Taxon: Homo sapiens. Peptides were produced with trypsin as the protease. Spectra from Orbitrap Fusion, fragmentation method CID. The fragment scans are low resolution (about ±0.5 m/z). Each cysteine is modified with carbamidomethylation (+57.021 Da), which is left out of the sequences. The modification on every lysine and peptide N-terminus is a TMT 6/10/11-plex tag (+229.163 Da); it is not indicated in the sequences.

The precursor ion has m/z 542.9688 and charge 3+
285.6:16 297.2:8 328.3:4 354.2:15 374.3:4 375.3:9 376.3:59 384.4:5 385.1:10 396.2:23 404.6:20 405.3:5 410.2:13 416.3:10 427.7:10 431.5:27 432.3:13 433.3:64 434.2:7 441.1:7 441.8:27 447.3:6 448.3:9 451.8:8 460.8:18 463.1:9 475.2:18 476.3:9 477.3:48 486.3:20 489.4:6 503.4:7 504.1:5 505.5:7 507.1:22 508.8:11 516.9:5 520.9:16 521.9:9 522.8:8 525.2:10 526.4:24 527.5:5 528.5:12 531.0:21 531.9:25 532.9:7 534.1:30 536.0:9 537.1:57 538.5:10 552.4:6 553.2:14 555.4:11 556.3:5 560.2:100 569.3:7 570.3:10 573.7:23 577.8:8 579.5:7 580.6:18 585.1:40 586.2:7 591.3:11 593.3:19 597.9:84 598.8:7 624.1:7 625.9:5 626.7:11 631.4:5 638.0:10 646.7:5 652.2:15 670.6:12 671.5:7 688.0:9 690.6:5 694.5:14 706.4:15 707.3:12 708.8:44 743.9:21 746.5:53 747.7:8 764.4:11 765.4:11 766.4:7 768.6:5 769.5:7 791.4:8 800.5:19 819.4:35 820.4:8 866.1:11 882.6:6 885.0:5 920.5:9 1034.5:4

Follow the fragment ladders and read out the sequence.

With a charge of 3+, the precursor at m/z 542.9688 amounts to 1625.885 Da as a neutral molecule.

y ions, from the C-terminus, starting at water plus a proton (19.018):
y1 376.3: +357.3 = K(+229.16)
y2 433.3: +57.0 = G
y3 593.3: +160.0 = C(+57.02)
The last y ion falls 1033.6 short of MH+, which corresponds to an unresolved gap

The b-ion series, read from the N-terminus, with a start of 1.007 (one proton):
b? 706.4: +705.4 = an unresolved gap
b? 819.4: +113.0 = L/I
b? 920.5: +101.1 = T
b? 1034.5: +114.0 = N
From the last b ion up to MH+ less water: 574.4 = an unresolved gap

From these steps alone: (705.4 Da)LTNCGK. Mass does not tell L from I, so L stands for either.

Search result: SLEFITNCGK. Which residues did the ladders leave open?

[+229.1629]-SLEF accounts for the 705.4 gap (calc. 705.390).
The peptide's calculated mass is 1625.885 Da.

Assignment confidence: firm
Assignments: 597.9 is b8^2, 433.3 is y2, 376.3 is y1, 537.1 is p-18^3, 819.4 is b5, 593.3 is y3, 460.8 is b6^2, 706.4 is b4, 410.2 is b5^2, 416.3 is y2-17, 920.5 is b6, 820.4 is b5 M+1, 434.2 is y2 M+1, 1034.5 is b7